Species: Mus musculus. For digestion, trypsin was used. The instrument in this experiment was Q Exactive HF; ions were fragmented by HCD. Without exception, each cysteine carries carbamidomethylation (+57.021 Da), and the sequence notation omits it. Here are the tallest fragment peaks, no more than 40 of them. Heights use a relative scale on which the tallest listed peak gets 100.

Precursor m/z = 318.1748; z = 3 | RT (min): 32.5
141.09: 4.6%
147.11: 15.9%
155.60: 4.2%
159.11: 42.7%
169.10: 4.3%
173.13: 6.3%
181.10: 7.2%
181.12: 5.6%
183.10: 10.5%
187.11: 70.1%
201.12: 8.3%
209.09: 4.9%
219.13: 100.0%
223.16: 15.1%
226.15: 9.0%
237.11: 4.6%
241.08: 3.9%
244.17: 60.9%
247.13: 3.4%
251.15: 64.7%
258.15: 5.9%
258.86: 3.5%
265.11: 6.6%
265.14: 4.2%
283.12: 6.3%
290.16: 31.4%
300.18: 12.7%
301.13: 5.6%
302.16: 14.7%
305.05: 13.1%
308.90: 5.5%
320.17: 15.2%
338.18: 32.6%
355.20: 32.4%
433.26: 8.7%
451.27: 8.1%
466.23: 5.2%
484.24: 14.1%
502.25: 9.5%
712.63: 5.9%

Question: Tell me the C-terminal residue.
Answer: Lysine (K)

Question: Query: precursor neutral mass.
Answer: 951.503 Da [(m/z − 1.00728) × 3].

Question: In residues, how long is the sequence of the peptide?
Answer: Peptide length = 8 residues.

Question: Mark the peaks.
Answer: 147.11 y(1) +K, 244.17 y(2) +P, 187.11 y(3)(2+) +E, 502.25 y(4) +E, 251.15 b(2) +HL, 338.18 b(3) +S, 451.27 b(4) +L, 226.15 y(2)-H2O, 355.20 y(3)-H2O, 484.24 y(4)-H2O, 320.17 b(3)-H2O, 433.26 b(4)-H2O, 223.16 a(2), 173.13 int. LS-CO, 201.12 int. LS

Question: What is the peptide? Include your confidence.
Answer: HLSLEEPK
Confidence: 99%